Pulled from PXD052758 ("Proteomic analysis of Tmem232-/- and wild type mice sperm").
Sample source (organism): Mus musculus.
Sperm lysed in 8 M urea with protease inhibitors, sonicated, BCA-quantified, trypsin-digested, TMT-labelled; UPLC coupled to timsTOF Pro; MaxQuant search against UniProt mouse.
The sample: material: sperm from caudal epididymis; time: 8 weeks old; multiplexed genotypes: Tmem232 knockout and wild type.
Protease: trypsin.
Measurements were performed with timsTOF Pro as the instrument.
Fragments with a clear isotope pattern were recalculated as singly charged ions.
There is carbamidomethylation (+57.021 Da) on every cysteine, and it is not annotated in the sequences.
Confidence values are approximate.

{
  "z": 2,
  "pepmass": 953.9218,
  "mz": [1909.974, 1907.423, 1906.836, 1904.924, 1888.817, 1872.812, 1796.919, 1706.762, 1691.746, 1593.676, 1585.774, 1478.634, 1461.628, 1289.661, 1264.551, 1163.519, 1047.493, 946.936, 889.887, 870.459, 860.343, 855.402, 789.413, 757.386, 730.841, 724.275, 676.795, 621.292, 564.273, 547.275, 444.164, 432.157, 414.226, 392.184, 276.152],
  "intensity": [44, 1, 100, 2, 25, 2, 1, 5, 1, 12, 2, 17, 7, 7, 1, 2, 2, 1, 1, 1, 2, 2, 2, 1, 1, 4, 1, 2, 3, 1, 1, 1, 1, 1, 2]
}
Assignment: EAIN[Deamidated]QGMDEELERDEK
Estimated probability: 90%
Molecular formula: C76H123N21O34S; Theoretical neutral mass: 1905.8262 Da; Mass error: +1.5 ppm; Explained intensity: 57%; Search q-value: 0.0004; Protein: Pyruvate dehydrogenase E1 component subunit beta, mitochondrial (Pdhb, Q9D051); Residues: 37-52; Measured neutral mass: 1905.829 Da
Marked peaks:
276.152: y2
547.275: y4
789.413: y6
860.343: b8
1047.493: y8
1461.628: y12-NH3
1478.634: y12
1593.676: y13
1706.762: y14
1906.836: prec